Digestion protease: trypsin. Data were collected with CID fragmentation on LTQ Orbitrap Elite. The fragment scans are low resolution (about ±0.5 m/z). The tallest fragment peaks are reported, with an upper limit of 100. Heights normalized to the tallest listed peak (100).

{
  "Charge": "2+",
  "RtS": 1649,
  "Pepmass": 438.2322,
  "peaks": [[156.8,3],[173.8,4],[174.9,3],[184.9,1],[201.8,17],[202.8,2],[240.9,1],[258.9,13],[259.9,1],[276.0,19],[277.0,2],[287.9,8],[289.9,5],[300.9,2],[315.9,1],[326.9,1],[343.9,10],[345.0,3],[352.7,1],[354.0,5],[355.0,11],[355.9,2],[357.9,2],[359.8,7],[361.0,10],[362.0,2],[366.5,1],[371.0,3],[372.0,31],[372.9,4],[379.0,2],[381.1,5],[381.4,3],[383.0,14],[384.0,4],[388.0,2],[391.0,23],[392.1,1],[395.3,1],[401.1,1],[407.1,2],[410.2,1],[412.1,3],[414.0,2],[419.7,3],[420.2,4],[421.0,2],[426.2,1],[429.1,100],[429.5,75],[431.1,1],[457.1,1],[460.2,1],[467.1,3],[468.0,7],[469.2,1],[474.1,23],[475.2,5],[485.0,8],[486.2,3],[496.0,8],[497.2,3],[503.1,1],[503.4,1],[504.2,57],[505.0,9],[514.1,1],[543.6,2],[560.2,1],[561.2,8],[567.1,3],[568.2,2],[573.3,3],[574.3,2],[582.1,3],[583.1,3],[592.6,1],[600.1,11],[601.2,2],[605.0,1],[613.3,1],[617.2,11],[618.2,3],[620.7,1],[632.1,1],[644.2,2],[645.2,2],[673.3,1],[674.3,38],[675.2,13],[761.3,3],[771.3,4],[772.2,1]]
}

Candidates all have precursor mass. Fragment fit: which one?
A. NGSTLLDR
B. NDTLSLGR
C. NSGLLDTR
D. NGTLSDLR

NSGLLDTR, labeled C. b and y ions matched: 8 for A, 5 for B, 13 for C and 5 for D.

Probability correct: 99%
Peaks accounted for: 429.1 = prec-H2O 2+, 504.2 = y4, 674.3 = y6, 372.0 = b4, 391.0 = y3, 276.0 = y2, 201.8 = b2, 675.2 = y6 iso1, 258.9 = b3, 617.2 = y5, 355.0 = b4-NH3, 600.1 = b6, 505.0 = y4 iso1, 485.0 = b5, 468.0 = b5-NH3, 381.1 = y7 2+, 354.0 = b4-H2O, 173.8 = a2, 372.9 = b4 iso1, 618.2 = y5 iso1, 582.1 = b6-H2O, 467.1 = b5-H2O, 761.3 = y7, 601.2 = b6 iso1, 355.9 = b4-NH3 iso1, 392.1 = y3 iso1, 469.2 = b5-NH3 iso1